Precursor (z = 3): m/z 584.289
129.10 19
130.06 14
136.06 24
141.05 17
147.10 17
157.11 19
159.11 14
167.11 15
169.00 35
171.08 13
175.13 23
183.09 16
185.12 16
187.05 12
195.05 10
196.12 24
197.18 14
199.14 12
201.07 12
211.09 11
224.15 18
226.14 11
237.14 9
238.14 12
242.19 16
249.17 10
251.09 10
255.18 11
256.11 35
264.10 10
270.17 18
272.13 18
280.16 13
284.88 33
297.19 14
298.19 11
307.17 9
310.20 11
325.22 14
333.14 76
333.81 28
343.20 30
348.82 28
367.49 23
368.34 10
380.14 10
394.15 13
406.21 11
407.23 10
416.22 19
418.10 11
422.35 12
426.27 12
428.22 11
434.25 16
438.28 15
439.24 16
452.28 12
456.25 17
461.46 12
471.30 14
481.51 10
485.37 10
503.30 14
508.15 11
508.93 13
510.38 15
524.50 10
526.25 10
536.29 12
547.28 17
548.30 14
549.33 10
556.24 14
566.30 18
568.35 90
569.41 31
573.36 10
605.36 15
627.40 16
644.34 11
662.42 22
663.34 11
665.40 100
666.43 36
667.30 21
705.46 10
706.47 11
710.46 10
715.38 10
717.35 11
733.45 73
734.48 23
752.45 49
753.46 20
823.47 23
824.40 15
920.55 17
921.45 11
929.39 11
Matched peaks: 157.11 y1-H2O | 175.13 y1 | 224.15 b3-H3PO4 | 255.18 y2-NH3 | 272.13 y2 | 284.88 y5²⁺ | 325.22 y3-H2O | 333.14 y6²⁺ | 343.20 y3 | 416.22 b8²⁺ or b9-H3PO4²⁺ | 434.25 b5-H3PO4 | 471.30 y4 | 568.35 y5 | 569.41 y5 M+1 | 662.42 b7-H3PO4 | 663.34 b7-H3PO4 M+1 | 665.40 y6 | 666.43 y6 M+1 | 715.38 y14²⁺ | 733.45 b8-H3PO4 | 734.48 b8-H3PO4 M+1 | 752.45 y7 | 753.46 y7 M+1 | 823.47 y8 | 824.40 y8 M+1 | 920.55 y9 | 921.45 y9 M+1
Sequences that fit:
1) GS(+79.97)PPLLDAPASPPQAPR (confidence 95%)
Modifications: phosphorylation on S2
Formula: C74H120N21O26P
Calculated monoisotopic mass: 1749.8451 Da
Matched intensity: 44%
Bond coverage: 10 of 16
Observed mass: 1749.845 Da

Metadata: Taxonomy: Mus musculus. Note that the instrument was Orbitrap Fusion Lumos. Fragments were measured at unit resolution, so match them within 0.5 m/z.